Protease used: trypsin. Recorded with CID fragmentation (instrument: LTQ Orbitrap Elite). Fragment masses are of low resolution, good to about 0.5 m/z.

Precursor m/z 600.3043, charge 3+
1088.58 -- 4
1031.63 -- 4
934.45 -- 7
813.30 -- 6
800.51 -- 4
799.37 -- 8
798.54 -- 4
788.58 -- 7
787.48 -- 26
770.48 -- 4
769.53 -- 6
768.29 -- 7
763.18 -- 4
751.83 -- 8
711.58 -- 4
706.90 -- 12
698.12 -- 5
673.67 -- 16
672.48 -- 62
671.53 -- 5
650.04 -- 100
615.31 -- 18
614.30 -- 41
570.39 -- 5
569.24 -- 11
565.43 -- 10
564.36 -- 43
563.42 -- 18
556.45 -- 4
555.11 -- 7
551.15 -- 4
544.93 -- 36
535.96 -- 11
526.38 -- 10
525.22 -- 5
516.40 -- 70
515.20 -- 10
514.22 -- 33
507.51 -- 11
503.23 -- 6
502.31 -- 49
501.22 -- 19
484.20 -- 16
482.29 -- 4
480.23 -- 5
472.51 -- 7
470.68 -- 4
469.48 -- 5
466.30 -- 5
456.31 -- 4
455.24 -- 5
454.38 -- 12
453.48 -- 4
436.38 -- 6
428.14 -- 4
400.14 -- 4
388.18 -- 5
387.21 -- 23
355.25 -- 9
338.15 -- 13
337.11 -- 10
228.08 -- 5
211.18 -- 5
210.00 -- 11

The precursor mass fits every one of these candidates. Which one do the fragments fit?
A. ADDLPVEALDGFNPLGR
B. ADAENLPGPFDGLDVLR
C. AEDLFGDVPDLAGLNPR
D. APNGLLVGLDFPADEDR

ADAENLPGPFDGLDVLR, candidate B.

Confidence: confident, 99%
Labelled peaks: 387.21 = b4 or y3, 484.20 = b5-NH3, 501.22 = b5, 502.31 = y4, 503.23 = y4 iso1, 516.40 = y9^2, 535.96 = y10-H2O^2, 544.93 = y10^2, 564.36 = b11^2, 614.30 = b6, 650.04 = y12^2, 672.48 = y6, 673.67 = y6 iso1, 706.90 = y13^2 or b14^2, 768.29 = b8, 787.48 = y7, 788.58 = y7 iso1, 934.45 = y8, 1031.63 = y9, 1088.58 = y10